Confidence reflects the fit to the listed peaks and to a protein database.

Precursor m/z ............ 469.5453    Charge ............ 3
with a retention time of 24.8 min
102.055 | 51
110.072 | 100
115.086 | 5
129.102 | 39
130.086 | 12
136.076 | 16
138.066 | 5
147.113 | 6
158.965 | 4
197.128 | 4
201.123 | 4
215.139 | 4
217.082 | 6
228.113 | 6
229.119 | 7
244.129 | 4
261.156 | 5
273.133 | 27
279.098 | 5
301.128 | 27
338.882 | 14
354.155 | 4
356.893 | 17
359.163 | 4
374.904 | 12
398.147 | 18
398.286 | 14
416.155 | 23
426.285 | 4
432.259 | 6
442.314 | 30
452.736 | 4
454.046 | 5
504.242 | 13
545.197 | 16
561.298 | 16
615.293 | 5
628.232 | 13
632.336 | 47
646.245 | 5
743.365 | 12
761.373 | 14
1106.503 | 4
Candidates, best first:
#1 HYDETEAEREK (0.99)
Error: +2.2 ppm | Protein: Neuroguidin (NGDN, Q8NEJ9) | Position in protein: 180-190 | Taxon: Homo sapiens | Measured neutral mass: 1405.614 Da | Termini: one end was not made by the enzyme
Fragment ions: 110.07 imm H | 102.06 imm E | 632.34 y5 | 129.10 y1-H2O | 301.13 b2 | 273.13 a2 | 416.16 b3 | 398.15 b3-H2O | 545.20 b4 | 561.30 y4 | 136.08 imm Y | 761.37 y6 | 628.23 b5-H2O | 130.09 y1-NH3 | 743.37 y6-H2O | 432.26 y3 | 147.11 y1 | 646.25 b5 | 279.10 int YD | 1106.50 y9

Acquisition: The sample under study is from Homo sapiens. Sample details: material: nuclear extract of leukemia cells; treatment: anti-BRD4 pull-down; extract: BRD4 immunopurification, on-bead digest. Protease: trypsin. Acquisition details: instrument Q Exactive, fragmentation HCD.